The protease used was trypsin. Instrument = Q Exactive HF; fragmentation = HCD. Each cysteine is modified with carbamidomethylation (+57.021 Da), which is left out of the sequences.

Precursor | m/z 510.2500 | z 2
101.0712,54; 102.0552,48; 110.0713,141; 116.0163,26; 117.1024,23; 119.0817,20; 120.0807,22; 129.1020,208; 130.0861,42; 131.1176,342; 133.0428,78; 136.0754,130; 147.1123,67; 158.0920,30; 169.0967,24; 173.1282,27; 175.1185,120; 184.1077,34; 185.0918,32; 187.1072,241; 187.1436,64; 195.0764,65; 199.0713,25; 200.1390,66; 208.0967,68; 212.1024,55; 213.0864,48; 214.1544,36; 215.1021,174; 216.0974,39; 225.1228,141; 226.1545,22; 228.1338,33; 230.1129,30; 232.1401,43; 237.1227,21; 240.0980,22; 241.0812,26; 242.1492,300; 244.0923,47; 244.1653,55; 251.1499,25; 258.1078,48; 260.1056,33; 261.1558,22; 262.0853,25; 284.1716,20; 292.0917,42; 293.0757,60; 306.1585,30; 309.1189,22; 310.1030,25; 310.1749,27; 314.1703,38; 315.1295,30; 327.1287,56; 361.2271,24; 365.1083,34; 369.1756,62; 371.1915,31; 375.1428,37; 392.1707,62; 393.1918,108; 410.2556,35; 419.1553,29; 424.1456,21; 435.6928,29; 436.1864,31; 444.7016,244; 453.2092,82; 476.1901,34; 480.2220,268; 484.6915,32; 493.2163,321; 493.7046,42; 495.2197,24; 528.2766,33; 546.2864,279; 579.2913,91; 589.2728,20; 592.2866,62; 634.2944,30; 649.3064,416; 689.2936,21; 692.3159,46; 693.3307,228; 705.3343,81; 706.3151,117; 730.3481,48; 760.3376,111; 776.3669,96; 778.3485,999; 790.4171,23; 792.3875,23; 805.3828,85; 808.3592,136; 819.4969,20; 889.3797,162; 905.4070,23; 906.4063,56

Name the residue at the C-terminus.
R = arginine.

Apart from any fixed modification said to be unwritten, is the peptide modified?
The answer is no.

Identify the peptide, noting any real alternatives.
LQEGVTCGR
Match confidence: 0.99
Runners-up: none

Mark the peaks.
101.0712: imm. Q, 102.0552: imm. E, 133.0428: imm. C(cam), 158.0920: y(1)-NH3, 175.1185: y(1), 214.1544: a(2), 225.1228: b(2)-NH3, 232.1401: y(2), 242.1492: b(2), 315.1295: int(QEG), 371.1915: b(3), 375.1428: y(3)-NH3, 392.1707: y(3), 444.7016: y(8)-H2O++, 476.1901: y(4)-NH3, 493.2163: y(4), 592.2866: y(5), 649.3064: y(6), 760.3376: y(7)-H2O, 778.3485: y(7), 889.3797: y(8)-NH3, 906.4063: y(8)

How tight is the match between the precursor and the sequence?
Calc. m/z 510.2506, error -1.1 ppm.